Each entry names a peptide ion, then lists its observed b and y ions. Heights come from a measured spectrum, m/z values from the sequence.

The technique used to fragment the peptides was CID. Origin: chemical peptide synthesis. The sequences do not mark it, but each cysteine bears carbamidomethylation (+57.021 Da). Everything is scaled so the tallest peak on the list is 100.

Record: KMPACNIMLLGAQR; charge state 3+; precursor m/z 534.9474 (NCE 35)
175.119 / 7 y1
179.101 / 1 b3^2
216.122 / 1 y4^2
260.143 / 1 b2
272.664 / 5 y5^2
303.178 / 4 y2
329.206 / 5 y6^2
351.657 / 2 b6^2
357.195 / 4 b3
374.215 / 10 y3
394.726 / 10 y7^2
408.199 / 14 b7^2
428.233 / 3 b4
431.236 / 82 y4
451.268 / 3 y8^2
473.719 / 10 b8^2
508.289 / 6 y9^2
530.261 / 7 b9^2
544.320 / 22 y5
586.803 / 100 b10^2
588.263 / 37 b5
588.305 / 37 y10^2
615.314 / 20 b11^2
650.832 / 6 b12^2
657.404 / 15 y6
672.350 / 7 y12^2
702.306 / 5 b6
737.870 / 10 y13^2
788.445 / 11 y7
815.390 / 4 b7
901.529 / 1 y8
946.431 / 3 b8
1015.572 / 1 y9
1059.515 / 3 b9
1172.599 / 1 b10
1229.620 / 1 b11
1300.657 / 1 b12

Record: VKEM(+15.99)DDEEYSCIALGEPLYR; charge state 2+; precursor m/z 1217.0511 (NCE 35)
338.182 / 1 y2
357.213 / 2 b3
451.266 / 1 y3
504.249 / 2 b4
548.319 / 80 y4
596.313 / 1 y10^2
619.276 / 11 b5
621.745 / 1 b10^2
677.362 / 11 y5
721.361 / 1 y12^2
734.303 / 100 b6
734.383 / 100 y6
758.303 / 1 b12^2
847.467 / 54 y7
850.363 / 1 b14^2
850.403 / 1 y14^2
863.345 / 6 b7
918.504 / 78 y8
943.395 / 1 b16^2
965.430 / 1 y16^2
992.388 / 10 b8
1031.588 / 18 y9
1048.464 / 1 b18^2
1103.469 / 2 y18^2
1155.451 / 14 b9
1191.619 / 22 y10
1242.483 / 4 b10
1278.651 / 47 y11
1402.514 / 5 b11
1441.714 / 34 y12
1515.598 / 18 b12
1570.757 / 19 y13
1586.635 / 15 b13
1699.719 / 47 b14
1699.800 / 47 y14
1756.740 / 4 b15
1814.827 / 20 y15
1885.783 / 22 b16
1929.854 / 4 y16
1982.836 / 1 b17

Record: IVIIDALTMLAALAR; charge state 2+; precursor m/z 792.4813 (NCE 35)
246.156 / 17 y2
326.244 / 8 b3
359.240 / 36 y3
430.277 / 100 y4
439.328 / 5 b4
480.289 / 1 y9^2
501.314 / 88 y5
554.355 / 6 b5
573.321 / 1 y11^2
614.398 / 66 y6
625.392 / 30 b6
629.863 / 2 y12^2
686.405 / 4 y13^2
735.939 / 2 y14^2
738.476 / 32 b7
745.439 / 60 y7
839.524 / 26 b8
846.487 / 85 y8
959.571 / 37 y9
970.564 / 31 b9
1030.608 / 20 y10
1083.648 / 53 b10
1145.635 / 38 y11
1154.685 / 71 b11
1225.722 / 42 b12
1258.719 / 21 y12
1338.807 / 39 b13
1371.803 / 15 y13
1409.844 / 15 b14
1470.871 / 1 y14

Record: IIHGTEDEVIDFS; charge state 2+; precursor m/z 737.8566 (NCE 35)
227.175 / 1 b2
253.118 / 13 y2
326.177 / 1 b6^2
364.234 / 3 b3
368.145 / 9 y3
421.256 / 2 b4
448.211 / 2 b8^2
481.229 / 12 y4
497.746 / 12 b9^2
522.303 / 4 b5
554.288 / 10 b10^2
580.298 / 7 y5
611.801 / 100 b11^2
651.346 / 7 b6
681.315 / 14 y12^2
685.335 / 97 b12^2
709.340 / 66 y6
766.373 / 7 b7
824.367 / 3 y7
895.416 / 13 b8
953.410 / 1 y8
994.484 / 57 b9
1054.458 / 1 y9
1107.568 / 85 b10
1111.479 / 2 y10
1222.595 / 60 b11
1248.538 / 2 y11
1369.663 / 1 b12

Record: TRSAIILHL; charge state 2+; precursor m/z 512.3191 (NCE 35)
248.168 / 1 y4^2
258.156 / 1 b2
269.161 / 24 y2
321.700 / 1 b6^2
340.229 / 1 y6^2
345.188 / 1 b3
378.242 / 3 b7^2
382.245 / 8 y3
416.225 / 1 b4
446.772 / 100 b8^2
461.795 / 1 y8^2
495.329 / 5 y4
529.309 / 5 b5
608.413 / 1 y5
642.393 / 19 b6
679.450 / 1 y6
755.477 / 87 b7
766.482 / 3 y7
892.536 / 2 b8
922.583 / 1 y8

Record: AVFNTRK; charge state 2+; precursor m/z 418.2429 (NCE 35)
147.113 / 4 y1
171.113 / 13 b2
259.656 / 2 y4^2
303.214 / 2 y2
318.181 / 4 b3
333.190 / 100 y5^2
345.190 / 2 b6^2
382.724 / 12 y6^2
404.262 / 11 y3
432.224 / 1 b4
518.305 / 21 y4
533.272 / 1 b5
665.373 / 69 y5
689.373 / 9 b6
764.441 / 1 y6

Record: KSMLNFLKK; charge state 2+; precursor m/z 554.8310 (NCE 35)
216.134 / 3 b2
268.184 / 1 y4^2
275.208 / 11 y2
287.655 / 1 b5^2
347.175 / 1 b3
361.189 / 1 b6^2
381.747 / 1 y6^2
388.292 / 4 y3
447.267 / 3 y7^2
460.259 / 6 b4
481.778 / 9 b8^2
490.784 / 67 y8^2
535.360 / 7 y4
574.302 / 3 b5
649.403 / 16 y5
721.370 / 9 b6
762.487 / 16 y6
834.454 / 45 b7
893.528 / 26 y7
962.549 / 84 b8
980.560 / 100 y8

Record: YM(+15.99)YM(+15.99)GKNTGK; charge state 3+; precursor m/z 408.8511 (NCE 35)
147.113 / 6 y1
153.095 / 1 y3^2
204.134 / 1 y2
210.116 / 1 y4^2
274.164 / 1 y5^2
302.674 / 2 y6^2
305.182 / 2 y3
311.106 / 14 b2
376.192 / 9 y7^2
419.225 / 5 y4
457.724 / 100 y8^2
460.686 / 1 b7^2
474.169 / 3 b3
511.210 / 2 b8^2
531.241 / 84 y9^2
539.720 / 6 b9^2
547.320 / 2 y5
604.341 / 6 y6
621.205 / 1 b4
678.226 / 1 b5
751.377 / 1 y7
806.321 / 1 b6
914.440 / 1 y8

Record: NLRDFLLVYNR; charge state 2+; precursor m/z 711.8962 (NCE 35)
228.134 / 6 b2
289.162 / 6 y2
380.211 / 1 b6^2
384.235 / 18 b3
389.235 / 4 y6^2
452.225 / 72 y3
486.287 / 2 b8^2
499.262 / 59 b4
520.282 / 3 y8^2
551.294 / 50 y4
598.333 / 36 y9^2
646.331 / 16 b5
654.875 / 17 y10^2
664.378 / 54 y5
759.415 / 24 b6
777.462 / 32 y6
872.499 / 60 b7
924.530 / 100 y7
971.567 / 85 b8
1039.557 / 76 y8
1134.631 / 22 b9
1195.658 / 2 y9
1248.674 / 38 b10

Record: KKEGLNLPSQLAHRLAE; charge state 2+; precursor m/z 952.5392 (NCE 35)
332.182 / 1 y3
386.240 / 3 b3
443.261 / 1 b4
469.264 / 1 y8^2
484.282 / 1 b9^2
488.283 / 13 y4
548.311 / 1 b10^2
556.345 / 9 b5
561.307 / 2 y10^2
617.849 / 2 y11^2
625.342 / 19 y5
640.372 / 1 b12^2
670.388 / 10 b6
696.379 / 22 y6
731.412 / 2 y13^2
759.923 / 7 y14^2
783.472 / 49 b7
786.952 / 27 b14^2
809.463 / 12 y7
824.444 / 26 y15^2
843.494 / 31 b15^2
879.013 / 100 b16^2
880.525 / 17 b8
888.492 / 77 y16^2
937.521 / 6 y8

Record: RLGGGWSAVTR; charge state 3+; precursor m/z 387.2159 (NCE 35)
138.587 / 1 y2^2
164.111 / 1 b3^2
175.119 / 6 y1
188.121 / 4 y3^2
192.621 / 1 b4^2
221.132 / 1 b5^2
223.640 / 13 y4^2
267.156 / 29 y5^2
270.192 / 2 b2
276.167 / 20 y2
314.172 / 40 b6^2
327.214 / 3 b3
357.688 / 53 b7^2
360.195 / 7 y6^2
375.235 / 100 y3
384.235 / 1 b4
393.206 / 29 b8^2
417.217 / 1 y8^2
441.257 / 6 b5
442.741 / 34 b9^2
446.272 / 36 y4
493.264 / 10 b10^2
502.270 / 2 y10^2
533.304 / 23 y5
627.336 / 32 b6
714.368 / 8 b7
719.383 / 1 y6
776.405 / 1 y7
785.405 / 3 b8
884.474 / 1 b9
890.448 / 1 y9

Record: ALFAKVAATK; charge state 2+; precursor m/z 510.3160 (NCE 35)
147.113 / 1 y1
185.128 / 6 b2
245.155 / 1 y5^2
248.160 / 3 y2
266.168 / 1 b5^2
309.203 / 2 y6^2
319.198 / 5 y3
332.197 / 10 b3
344.721 / 2 y7^2
390.235 / 7 y4
403.234 / 4 b4
418.255 / 100 y8^2
437.263 / 1 b9^2
474.797 / 14 y9^2
489.303 / 16 y5
531.329 / 1 b5
617.398 / 17 y6
630.397 / 4 b6
688.435 / 27 y7
701.434 / 4 b7
772.472 / 4 b8
835.504 / 29 y8
873.519 / 5 b9
948.588 / 1 y9

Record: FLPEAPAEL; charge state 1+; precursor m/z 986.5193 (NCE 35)
332.182 / 1 y3
358.213 / 1 b3
429.234 / 34 y4
487.255 / 1 b4
500.271 / 11 y5
558.292 / 16 b5
629.314 / 2 y6
655.345 / 2 b6
726.367 / 100 y7
726.382 / 100 b7
839.451 / 1 y8
855.425 / 29 b8

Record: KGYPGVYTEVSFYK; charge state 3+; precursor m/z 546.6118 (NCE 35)
175.097 / 1 b3^2
186.124 / 1 b2
223.624 / 1 b4^2
229.126 / 1 y3^2
252.134 / 1 b5^2
301.668 / 7 b6^2
310.176 / 35 y2
322.176 / 8 y5^2
349.187 / 13 b3
383.200 / 14 b7^2
386.697 / 11 y6^2
433.724 / 40 b8^2
437.221 / 52 y7^2
446.240 / 4 b4
457.245 / 39 y3
498.245 / 77 b9^2
503.261 / 27 b5
518.753 / 38 y8^2
544.277 / 3 y4
568.287 / 2 y9^2
591.295 / 35 b11^2
596.798 / 1 y10^2
602.330 / 84 b6
643.345 / 100 y5
645.324 / 9 y11^2
664.830 / 8 b12^2
726.856 / 2 y12^2
746.361 / 83 b13^2
755.367 / 4 y13^2
765.393 / 35 b7
772.388 / 38 y6
866.441 / 9 b8
873.435 / 29 y7
995.483 / 21 b9
1036.499 / 8 y8
1094.552 / 1 b10
1135.567 / 1 y9
1181.584 / 1 b11
1192.589 / 1 y10
1289.641 / 1 y11
1328.652 / 1 b12